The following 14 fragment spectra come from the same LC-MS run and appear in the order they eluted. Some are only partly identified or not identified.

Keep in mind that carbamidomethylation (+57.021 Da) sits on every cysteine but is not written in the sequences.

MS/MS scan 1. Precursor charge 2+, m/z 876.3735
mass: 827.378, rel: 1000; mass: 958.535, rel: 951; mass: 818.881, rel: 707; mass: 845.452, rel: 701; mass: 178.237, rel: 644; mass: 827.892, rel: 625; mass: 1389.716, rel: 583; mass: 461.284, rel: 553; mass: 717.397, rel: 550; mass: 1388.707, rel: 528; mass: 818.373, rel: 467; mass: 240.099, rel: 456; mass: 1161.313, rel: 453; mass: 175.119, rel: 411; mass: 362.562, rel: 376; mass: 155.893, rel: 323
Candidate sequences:
1. S(+79.97)CSSYELQQQGTKR (more likely than not)
2. SCSS(+79.97)YELQQQGTKR (less likely)
3. SCS(+79.97)SYELQQQGTKR (less likely)
Organism: Mus musculus
Explained peaks for the leading candidate:
175.119 y1
461.284 y4
717.397 y6
827.378 precursor-H3PO4++
845.452 y7
958.535 y8

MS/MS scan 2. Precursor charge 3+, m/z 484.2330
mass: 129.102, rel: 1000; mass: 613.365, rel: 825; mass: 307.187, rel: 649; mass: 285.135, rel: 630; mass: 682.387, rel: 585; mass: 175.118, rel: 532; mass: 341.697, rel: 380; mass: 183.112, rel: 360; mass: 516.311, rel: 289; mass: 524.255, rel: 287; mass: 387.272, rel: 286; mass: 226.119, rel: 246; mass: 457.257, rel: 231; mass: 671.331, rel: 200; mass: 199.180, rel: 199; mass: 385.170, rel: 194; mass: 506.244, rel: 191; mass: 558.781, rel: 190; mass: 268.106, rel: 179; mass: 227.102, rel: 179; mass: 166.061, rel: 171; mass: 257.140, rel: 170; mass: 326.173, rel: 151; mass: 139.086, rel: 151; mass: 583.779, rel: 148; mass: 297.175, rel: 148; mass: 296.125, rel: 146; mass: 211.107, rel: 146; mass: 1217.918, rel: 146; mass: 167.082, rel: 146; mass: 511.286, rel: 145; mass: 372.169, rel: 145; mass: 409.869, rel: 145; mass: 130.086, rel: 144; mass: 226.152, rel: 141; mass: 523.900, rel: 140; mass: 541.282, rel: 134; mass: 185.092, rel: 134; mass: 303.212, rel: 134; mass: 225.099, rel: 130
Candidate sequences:
1. FHSGNKS(+79.97)PEVLR (almost certain)
Monoisotopic mass: 1449.6766 Da; Explained intensity: 50%; Organism: Mus musculus; Residues whose order the peaks leave open: F1-H2, G4-K6, V10-L11
Explained peaks:
175.118 y1
225.099 int. HS
227.102 int. PE
257.140 a2
285.135 b2
307.187 y5++
326.173 int. PEV
341.697 y6-H3PO4++
372.169 b3
387.272 y3
516.311 y4
583.779 y10++
613.365 y5
671.331 b6
682.387 y6-H3PO4

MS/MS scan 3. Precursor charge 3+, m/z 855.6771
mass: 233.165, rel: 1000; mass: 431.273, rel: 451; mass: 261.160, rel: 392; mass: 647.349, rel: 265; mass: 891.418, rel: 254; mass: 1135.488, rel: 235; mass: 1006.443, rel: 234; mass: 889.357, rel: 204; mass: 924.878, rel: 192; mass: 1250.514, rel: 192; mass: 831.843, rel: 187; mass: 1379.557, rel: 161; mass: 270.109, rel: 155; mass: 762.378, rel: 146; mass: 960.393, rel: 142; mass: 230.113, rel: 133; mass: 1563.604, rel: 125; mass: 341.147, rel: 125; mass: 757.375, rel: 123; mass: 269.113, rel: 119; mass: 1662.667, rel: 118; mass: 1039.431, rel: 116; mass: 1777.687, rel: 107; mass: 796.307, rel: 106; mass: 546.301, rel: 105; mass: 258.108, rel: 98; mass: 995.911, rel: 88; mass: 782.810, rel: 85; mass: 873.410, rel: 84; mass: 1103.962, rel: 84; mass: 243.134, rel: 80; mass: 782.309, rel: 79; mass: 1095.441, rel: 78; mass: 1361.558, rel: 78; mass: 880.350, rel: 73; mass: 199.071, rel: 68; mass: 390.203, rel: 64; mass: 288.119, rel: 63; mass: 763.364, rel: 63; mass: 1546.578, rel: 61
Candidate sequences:
1. FLESAAADVS(+79.97)DEDEDEDTDGRAK (almost certain)
Monoisotopic mass: 2564.0075 Da; Explained intensity: 86%; Organism: Mus musculus; Residues whose order the peaks leave open: F1-L2, S4-D11, G20-K23
Explained peaks:
230.113 int. SAA
233.165 a2
243.134 int. LE
258.108 int. AAD
261.160 b2
270.109 int. ESA-H2O
288.119 int. ESA
390.203 b3
431.273 y4
546.301 y5
647.349 y6
762.378 y7
782.309 y14-H3PO4++
782.810 y14-H3PO4++ M+1
831.843 y15-H3PO4++
873.410 y8-H2O
889.357 y16-H3PO4++
891.418 y8
924.878 y17-H3PO4++
960.393 y18-H3PO4++
995.911 y19-H3PO4++
1006.443 y9
1039.431 y20-H3PO4++
1135.488 y10
1250.514 y11
1361.558 y12-H2O
1379.557 y12
1563.604 y14-H3PO4
1662.667 y15-H3PO4
1777.687 y16-H3PO4

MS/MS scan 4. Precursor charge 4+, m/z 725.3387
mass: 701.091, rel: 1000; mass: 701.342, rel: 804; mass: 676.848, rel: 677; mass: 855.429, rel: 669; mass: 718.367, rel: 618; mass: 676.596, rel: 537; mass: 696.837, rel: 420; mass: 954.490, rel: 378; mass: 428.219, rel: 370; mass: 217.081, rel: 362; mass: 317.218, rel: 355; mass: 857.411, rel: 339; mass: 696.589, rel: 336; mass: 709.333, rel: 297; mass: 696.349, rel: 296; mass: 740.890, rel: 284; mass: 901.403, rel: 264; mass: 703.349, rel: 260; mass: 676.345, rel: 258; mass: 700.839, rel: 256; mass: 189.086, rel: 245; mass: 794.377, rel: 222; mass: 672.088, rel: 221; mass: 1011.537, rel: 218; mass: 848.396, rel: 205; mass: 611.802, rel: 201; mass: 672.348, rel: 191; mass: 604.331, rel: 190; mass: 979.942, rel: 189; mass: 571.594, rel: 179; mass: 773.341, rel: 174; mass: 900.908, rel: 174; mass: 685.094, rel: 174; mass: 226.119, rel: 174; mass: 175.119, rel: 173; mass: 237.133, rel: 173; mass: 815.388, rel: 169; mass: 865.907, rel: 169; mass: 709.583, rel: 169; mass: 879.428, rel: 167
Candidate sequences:
1. RKSSS(+79.97)S(+79.97)VHLM(+15.99)EPQTTVVHNATDGIK (less likely)
2. RKS(+79.97)SSS(+79.97)VHLM(+15.99)EPQTTVVHNATDGIK (less likely)
3. RKS(+79.97)SS(+79.97)SVHLM(+15.99)EPQTTVVHNATDGIK (less likely)
4. RKSS(+79.97)S(+79.97)SVHLM(+15.99)EPQTTVVHNATDGIK (less likely)
Explained peaks for the leading candidate:
317.218 y3
428.219 y8++
604.331 y6
700.839 precursor-H3PO4++++
701.342 y7-NH3
709.333 precursor-CH4SO++++
709.583 precursor-CH4SO++++ M+1
718.367 y7
740.890 y14++
773.341 b13-H3PO4++
855.429 y8
954.490 y9

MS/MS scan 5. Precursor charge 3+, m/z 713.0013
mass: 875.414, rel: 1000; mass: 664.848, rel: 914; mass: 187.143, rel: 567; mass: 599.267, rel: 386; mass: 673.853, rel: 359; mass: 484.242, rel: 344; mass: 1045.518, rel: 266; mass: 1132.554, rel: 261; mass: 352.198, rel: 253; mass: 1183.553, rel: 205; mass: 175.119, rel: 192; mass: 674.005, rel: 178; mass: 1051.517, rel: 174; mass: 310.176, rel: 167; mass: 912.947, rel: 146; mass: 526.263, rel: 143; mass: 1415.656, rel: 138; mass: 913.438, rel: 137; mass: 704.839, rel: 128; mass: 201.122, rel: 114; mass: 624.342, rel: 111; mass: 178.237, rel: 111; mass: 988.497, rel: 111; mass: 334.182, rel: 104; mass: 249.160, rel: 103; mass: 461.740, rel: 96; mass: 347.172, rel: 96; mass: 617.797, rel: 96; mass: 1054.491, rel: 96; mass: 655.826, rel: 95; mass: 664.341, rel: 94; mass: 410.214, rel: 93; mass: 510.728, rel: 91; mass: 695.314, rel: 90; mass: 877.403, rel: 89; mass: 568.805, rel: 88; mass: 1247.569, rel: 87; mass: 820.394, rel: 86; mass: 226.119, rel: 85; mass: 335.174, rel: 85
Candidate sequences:
1. TIHGSKS(+79.97)VDSGIYLDSSYK (highly likely)
2. TIHGS(+79.97)KSVDSGIYLDSSYK (less likely)
Monoisotopic mass: 2135.9776 Da; Explained intensity: 54%; Organism: Mus musculus; Residues whose order the peaks leave open: T1-H3, G4-K6, S7-V8, Y13-L14, Y18-K19
Explained peaks for the leading candidate:
187.143 a2
310.176 y2
352.198 b3
410.214 int. HGSK
484.242 y4
526.263 b11-H3PO4++
599.267 y5
624.342 b6
664.341 b13-H3PO4++
875.414 y7
912.947 y17-H3PO4++
988.497 y8
1045.518 y9
1051.517 b11-H3PO4
1132.554 y10
1247.569 y11
1415.656 y13-H3PO4

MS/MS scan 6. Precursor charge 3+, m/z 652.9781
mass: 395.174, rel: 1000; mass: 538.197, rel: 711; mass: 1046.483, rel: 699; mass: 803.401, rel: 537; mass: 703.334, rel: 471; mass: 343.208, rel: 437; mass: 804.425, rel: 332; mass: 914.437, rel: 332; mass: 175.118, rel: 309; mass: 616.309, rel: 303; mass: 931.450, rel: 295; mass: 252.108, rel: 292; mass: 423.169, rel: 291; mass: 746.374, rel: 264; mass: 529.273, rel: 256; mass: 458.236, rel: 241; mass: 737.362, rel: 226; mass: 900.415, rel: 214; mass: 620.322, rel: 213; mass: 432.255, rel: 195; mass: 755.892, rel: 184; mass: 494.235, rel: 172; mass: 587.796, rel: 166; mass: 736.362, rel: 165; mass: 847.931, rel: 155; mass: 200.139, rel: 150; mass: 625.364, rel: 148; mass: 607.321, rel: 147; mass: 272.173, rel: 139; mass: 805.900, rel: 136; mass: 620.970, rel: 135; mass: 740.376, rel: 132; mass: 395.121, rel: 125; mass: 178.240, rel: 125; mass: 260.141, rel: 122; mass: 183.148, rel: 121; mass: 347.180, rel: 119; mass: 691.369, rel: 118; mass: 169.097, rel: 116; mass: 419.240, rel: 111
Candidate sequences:
1. AS(+79.97)IHRGSIPAM(+15.99)SYAPFR (highly likely)
Monoisotopic mass: 1955.9077 Da; Explained intensity: 23%; Organism: Mus musculus; Residues whose order the peaks leave open: A1-I3, H4-S7, I8-M11, S12-A14, P15-F16
Explained peaks:
175.118 y1
395.174 b7++
419.240 y3
620.322 precursor-H3PO4+++
691.369 b7-H3PO4
740.376 y6
803.401 y14++

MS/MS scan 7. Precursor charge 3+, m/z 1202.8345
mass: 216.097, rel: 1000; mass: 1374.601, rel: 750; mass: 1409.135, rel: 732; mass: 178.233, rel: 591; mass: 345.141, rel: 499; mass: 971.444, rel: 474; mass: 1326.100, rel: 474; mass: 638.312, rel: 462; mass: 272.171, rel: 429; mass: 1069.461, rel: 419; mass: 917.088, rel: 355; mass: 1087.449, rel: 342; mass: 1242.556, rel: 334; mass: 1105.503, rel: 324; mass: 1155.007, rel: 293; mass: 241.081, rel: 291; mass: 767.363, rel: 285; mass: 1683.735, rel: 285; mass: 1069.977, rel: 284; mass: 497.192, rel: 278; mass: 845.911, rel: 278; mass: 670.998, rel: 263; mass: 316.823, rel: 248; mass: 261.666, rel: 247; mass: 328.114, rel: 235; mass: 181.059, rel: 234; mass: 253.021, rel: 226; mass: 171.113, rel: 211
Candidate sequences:
1. SQETSCPS(+79.97)PASSVASHETPKEGADDFGEFQSEK (less likely)
2. SQETSCPSPASS(+79.97)VASHETPKEGADDFGEFQSEK (less likely)
3. SQETS(+79.97)CPSPASSVASHETPKEGADDFGEFQSEK (less likely)
4. SQETSCPSPAS(+79.97)SVASHETPKEGADDFGEFQSEK (less likely)
Explained peaks for the leading candidate:
216.097 b2
328.114 b3-NH3
345.141 b3
638.312 y5
767.363 y6
971.444 y8
1069.461 y19++
1683.735 y15

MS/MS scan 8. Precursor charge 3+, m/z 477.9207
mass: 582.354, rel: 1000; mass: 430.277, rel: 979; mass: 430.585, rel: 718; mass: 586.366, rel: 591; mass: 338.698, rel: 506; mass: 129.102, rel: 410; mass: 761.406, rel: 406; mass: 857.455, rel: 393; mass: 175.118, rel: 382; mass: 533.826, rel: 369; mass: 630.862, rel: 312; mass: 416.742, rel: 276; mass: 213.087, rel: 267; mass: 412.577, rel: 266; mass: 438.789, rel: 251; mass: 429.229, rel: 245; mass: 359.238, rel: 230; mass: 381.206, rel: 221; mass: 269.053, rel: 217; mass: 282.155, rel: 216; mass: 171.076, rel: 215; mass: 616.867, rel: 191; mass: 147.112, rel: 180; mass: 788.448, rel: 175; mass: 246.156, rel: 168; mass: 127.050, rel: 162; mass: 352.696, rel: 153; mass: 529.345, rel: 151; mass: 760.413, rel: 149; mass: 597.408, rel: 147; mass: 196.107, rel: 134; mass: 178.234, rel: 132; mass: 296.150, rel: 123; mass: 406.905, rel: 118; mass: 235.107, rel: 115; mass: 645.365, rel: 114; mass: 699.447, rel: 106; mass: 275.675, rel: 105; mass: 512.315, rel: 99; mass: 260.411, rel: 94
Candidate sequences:
1. TS(+79.97)PGRGPLGVALAR (highly likely)
Monoisotopic mass: 1430.7395 Da; Explained intensity: 42%; Organism: Mus musculus; Residues whose order the peaks leave open: T1-S2, G4-P7
Explained peaks:
171.076 b2-H3PO4
175.118 y1
246.156 y2
269.053 b2
359.238 y3
430.277 y4
512.315 y5-NH3
529.345 y5
533.826 y11++
582.354 y12++
586.366 y6
616.867 y13-H3PO4++
699.447 y7

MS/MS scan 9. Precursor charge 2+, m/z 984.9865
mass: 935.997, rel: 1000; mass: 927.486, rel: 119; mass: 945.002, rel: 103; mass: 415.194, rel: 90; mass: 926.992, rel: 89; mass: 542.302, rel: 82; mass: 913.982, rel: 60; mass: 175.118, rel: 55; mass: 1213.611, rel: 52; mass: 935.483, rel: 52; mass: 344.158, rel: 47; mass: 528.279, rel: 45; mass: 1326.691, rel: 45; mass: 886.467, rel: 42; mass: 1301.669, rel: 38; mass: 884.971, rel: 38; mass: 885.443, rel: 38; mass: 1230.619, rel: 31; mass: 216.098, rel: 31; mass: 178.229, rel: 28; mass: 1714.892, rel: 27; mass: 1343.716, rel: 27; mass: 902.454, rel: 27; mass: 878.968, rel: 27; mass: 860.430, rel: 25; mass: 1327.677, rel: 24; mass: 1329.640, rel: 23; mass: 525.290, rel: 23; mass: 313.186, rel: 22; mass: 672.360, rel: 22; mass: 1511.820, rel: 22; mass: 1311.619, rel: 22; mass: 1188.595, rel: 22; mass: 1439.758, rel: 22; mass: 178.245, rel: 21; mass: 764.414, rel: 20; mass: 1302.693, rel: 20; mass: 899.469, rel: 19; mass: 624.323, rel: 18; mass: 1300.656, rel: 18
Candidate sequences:
1. TNQAILSQLYQS(+79.97)PNRR (highly likely)
Monoisotopic mass: 1967.9578 Da; Explained intensity: 57%; Organism: Mus musculus; Residues whose order the peaks leave open: T1-N2, L6-R15
Explained peaks:
175.118 y1
216.098 b2
313.186 int. QAI
344.158 b3
415.194 b4
525.290 y4-NH3
528.279 b5
672.360 y11-H3PO4++
764.414 y13-H3PO4++
902.454 y7-H3PO4
935.997 precursor-H3PO4++
1230.619 y10-H3PO4
1343.716 y11-H3PO4

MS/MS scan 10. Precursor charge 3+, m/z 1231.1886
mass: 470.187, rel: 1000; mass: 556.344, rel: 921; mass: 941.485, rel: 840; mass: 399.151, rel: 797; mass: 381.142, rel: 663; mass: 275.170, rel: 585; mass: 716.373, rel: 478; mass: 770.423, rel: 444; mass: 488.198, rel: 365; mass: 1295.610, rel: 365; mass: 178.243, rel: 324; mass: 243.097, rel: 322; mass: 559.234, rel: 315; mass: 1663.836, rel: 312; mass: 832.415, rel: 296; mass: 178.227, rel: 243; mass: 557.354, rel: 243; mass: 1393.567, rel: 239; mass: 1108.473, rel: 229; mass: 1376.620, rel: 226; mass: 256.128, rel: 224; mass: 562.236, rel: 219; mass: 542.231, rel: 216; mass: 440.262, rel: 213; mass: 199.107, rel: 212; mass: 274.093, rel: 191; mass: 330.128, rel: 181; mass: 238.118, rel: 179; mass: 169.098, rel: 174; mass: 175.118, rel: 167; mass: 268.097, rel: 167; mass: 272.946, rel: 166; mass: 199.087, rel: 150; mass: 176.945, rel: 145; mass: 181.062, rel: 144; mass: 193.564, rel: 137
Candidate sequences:
1. (+42.01)-AESSAATQS(+79.97)PSVSSSSSGAEPSALGGGGGS(+79.97)PGACPALGAK (more likely than not)
2. (+42.01)-AESSAATQSPS(+79.97)VSSSSSGAEPSALGGGGGS(+79.97)PGACPALGAK (less likely)
Explained peaks for the leading candidate:
169.098 int. PA
238.118 int. PSA-H2O
243.097 b2
256.128 int. PSA
275.170 y3
330.128 b3
399.151 b4-H2O
470.187 b5-H2O
488.198 b5
556.344 y6
559.234 b6
716.373 y7
832.415 y20-H3PO4++
941.485 y10
1108.473 y11
1295.610 y16-H3PO4

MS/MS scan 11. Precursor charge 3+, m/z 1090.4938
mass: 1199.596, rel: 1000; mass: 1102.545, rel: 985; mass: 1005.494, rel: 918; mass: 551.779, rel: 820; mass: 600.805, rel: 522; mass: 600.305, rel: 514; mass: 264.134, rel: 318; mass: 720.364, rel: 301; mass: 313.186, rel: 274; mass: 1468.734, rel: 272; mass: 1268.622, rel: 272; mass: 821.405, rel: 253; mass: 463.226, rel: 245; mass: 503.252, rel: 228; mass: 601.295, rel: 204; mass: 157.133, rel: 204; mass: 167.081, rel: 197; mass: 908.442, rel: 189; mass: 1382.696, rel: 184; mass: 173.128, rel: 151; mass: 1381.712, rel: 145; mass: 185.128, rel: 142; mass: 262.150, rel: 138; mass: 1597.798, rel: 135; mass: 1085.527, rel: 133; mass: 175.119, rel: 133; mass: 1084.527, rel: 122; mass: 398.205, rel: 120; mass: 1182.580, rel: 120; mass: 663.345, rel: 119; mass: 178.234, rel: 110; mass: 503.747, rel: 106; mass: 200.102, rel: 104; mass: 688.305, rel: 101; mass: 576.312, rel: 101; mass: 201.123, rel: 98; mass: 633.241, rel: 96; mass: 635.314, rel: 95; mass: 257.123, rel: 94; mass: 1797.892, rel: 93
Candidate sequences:
1. AIQAGCSQEEDSVSLQSLS(+79.97)PPPSTGSLSNSR (highly likely)
Monoisotopic mass: 3268.4555 Da; Explained intensity: 84%; Organism: Mus musculus; Residues whose order the peaks leave open: A1-I2, A4-S7, Q8-S19, S28-N29
Explained peaks:
157.133 a2
173.128 int. SL-CO
175.119 y1
185.128 b2
200.102 int. QA
201.123 int. SL
257.123 int. QAG
262.150 y2
313.186 b3
463.226 y4
503.252 y10++
551.779 y11++
576.312 y5
600.305 y12++
600.805 y12++ M+1
663.345 y6
688.305 b7
720.364 y7
821.405 y8
908.442 y9
1005.494 y10
1084.527 y11-H2O
1085.527 y11-NH3
1102.545 y11
1182.580 y12-NH3
1199.596 y12
1268.622 y13-H3PO4
1381.712 y14-H3PO4
1468.734 y15-H3PO4

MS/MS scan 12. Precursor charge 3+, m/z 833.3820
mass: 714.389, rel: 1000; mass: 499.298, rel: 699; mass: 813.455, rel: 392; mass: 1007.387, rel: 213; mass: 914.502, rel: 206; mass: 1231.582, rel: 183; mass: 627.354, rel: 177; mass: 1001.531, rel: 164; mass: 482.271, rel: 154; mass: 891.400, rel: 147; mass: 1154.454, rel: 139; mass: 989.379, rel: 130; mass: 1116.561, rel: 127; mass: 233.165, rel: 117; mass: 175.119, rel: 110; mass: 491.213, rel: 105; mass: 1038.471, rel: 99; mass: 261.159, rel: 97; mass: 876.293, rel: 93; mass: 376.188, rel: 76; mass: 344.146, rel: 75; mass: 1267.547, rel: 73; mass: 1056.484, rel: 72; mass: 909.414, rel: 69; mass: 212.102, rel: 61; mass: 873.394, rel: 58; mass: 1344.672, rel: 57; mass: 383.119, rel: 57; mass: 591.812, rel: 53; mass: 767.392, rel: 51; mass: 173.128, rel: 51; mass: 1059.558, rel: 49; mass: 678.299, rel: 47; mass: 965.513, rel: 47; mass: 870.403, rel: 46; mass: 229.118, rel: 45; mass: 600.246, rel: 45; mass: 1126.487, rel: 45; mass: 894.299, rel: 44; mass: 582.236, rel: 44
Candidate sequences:
1. KYSS(+79.97)CSTIFLDDSTVSQPNLR (about even)
2. KYS(+79.97)SCSTIFLDDSTVSQPNLR (about even)
3. KYSSCS(+79.97)TIFLDDSTVSQPNLR (less likely)
Organism: Mus musculus
Explained peaks for the leading candidate:
175.119 y1
212.102 int. PN
229.118 int. LD
233.165 int. IF-CO
261.159 int. IF
344.146 int. LDD
376.188 int. FLD
482.271 y4-NH3
491.213 int. FLDD
499.298 y4
627.354 y5
714.389 y6
813.455 y7
876.293 b7-H2O
894.299 b7
909.414 b8-H3PO4
914.502 y8
989.379 b8-H2O
1001.531 y9
1007.387 b8
1056.484 b9-H3PO4
1116.561 y10
1154.454 b9
1231.582 y11
1267.547 b10
1344.672 y12

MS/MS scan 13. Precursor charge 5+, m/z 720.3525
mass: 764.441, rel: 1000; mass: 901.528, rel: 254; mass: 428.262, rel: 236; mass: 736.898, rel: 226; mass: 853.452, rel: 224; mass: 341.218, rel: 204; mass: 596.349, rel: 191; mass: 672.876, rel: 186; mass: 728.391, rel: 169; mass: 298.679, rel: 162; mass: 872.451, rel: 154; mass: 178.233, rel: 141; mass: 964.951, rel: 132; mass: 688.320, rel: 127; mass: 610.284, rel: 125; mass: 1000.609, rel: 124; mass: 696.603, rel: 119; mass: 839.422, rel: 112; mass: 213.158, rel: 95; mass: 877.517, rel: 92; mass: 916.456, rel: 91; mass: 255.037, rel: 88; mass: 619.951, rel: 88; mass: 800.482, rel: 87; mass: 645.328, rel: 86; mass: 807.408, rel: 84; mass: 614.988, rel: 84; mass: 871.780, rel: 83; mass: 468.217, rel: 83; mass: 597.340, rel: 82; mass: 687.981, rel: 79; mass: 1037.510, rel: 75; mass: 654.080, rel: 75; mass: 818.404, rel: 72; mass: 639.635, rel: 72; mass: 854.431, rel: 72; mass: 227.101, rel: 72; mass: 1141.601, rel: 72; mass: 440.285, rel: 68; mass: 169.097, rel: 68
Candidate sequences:
1. SS(+79.97)PQLDPLRKS(+79.97)PTMEQAVQTASAHLPAPAPVGR (about even)
2. S(+79.97)SPQLDPLRKS(+79.97)PTMEQAVQTASAHLPAPAPVGR (less likely)
3. SS(+79.97)PQLDPLRKSPT(+79.97)MEQAVQTASAHLPAPAPVGR (less likely)
Organism: Mus musculus
Explained peaks for the leading candidate:
169.097 int. PA
255.037 b2
298.679 y6++
428.262 y4
596.349 y6
610.284 b6-H3PO4
672.876 y14++
728.391 y15-NH3++
736.898 y15++
764.441 y8
877.517 y9
964.951 b17-H3PO4++

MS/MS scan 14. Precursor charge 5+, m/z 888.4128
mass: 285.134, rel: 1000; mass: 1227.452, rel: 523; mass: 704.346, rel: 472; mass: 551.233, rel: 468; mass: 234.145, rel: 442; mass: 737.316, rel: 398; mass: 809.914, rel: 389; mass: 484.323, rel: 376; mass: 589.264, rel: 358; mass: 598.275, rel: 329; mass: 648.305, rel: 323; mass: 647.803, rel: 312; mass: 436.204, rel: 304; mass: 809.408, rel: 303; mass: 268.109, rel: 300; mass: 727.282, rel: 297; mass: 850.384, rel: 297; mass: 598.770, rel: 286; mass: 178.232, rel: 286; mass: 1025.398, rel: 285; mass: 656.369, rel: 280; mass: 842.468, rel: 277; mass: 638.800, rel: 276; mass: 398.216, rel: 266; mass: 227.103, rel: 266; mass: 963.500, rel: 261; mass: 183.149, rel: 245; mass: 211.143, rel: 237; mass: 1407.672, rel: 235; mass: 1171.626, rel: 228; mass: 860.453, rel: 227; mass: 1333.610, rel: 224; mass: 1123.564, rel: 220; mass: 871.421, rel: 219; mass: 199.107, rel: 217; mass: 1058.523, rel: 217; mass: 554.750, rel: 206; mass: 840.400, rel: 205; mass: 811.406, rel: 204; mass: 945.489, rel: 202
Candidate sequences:
1. FHLNDLACHSVLPLLLTSSHHNALLT(+79.97)PESDCQWDSDSK (about even)
2. FHLNDLACHSVLPLLLTS(+79.97)SHHNALLTPESDCQWDSDSK (less likely)
3. FHLNDLACHSVLPLLLTSS(+79.97)HHNALLTPESDCQWDSDSK (less likely)
4. FHLNDLACHSVLPLLLT(+79.97)SSHHNALLTPESDCQWDSDSK (less likely)
Organism: Mus musculus
Explained peaks for the leading candidate:
183.149 int. LP-CO
199.107 int. PE-CO
211.143 int. LP
227.103 int. PE
234.145 y2
285.134 b2
398.216 b3
436.204 y4
551.233 y5
554.750 b9++
589.264 b10-H2O++
598.275 b10++
638.800 b11-H2O++
647.803 b11++
648.305 b11++ M+1
704.346 b12++
727.282 y12++
737.316 y6
809.408 b14++
809.914 b14++ M+1
811.406 b7
1025.398 y8
1227.452 y10
1407.672 b12

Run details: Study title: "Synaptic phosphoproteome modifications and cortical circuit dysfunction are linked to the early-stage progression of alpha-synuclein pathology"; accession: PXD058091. This sample is of Mus musculus origin. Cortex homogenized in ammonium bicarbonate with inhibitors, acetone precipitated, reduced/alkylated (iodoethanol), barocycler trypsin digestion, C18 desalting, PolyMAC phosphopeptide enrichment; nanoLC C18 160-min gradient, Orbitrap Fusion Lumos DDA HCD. The sample: strain: C57; material: sensorimotor cortex homogenate; treatment: alpha-synuclein preformed fibrils; time: 3 months post-injection; extract: phosphopeptide enrichment (PolyMAC). Peptides were generated by digestion with trypsin. Spectra were recorded on Orbitrap Fusion Lumos using HCD fragmentation.